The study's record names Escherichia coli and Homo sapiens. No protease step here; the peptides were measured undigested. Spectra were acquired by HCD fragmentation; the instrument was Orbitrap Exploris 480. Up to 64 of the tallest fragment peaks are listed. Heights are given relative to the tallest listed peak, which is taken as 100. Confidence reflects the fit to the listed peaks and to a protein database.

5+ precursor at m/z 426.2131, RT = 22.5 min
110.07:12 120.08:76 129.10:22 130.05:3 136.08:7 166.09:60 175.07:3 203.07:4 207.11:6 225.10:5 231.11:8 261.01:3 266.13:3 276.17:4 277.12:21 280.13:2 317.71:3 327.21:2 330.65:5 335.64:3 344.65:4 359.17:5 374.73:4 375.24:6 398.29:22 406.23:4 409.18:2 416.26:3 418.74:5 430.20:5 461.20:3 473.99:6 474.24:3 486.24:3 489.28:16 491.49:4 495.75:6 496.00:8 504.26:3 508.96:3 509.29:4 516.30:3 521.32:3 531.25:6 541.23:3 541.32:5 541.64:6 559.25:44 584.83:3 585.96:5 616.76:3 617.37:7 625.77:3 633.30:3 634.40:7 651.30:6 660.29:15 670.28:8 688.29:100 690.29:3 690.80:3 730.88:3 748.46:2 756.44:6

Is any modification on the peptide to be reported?
Modifications to report: none.

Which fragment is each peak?
276.17 y2 +RT | 375.24 y3 +V | 489.28 y4 +N | 617.37 y5 +K | 416.26 y7²⁺ +TI | 516.30 y9²⁺ +AE | 584.83 y10²⁺ +H | 730.88 y12²⁺ +EY | 585.96 y15³⁺ +GTH | 690.29 b12-H2O²⁺ | 207.11 a2 | 110.07 H immonium | 120.08 F immonium | 136.08 Y immonium

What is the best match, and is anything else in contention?
1) FSHGTHEYHAETIKNVRT (near certain, 99%)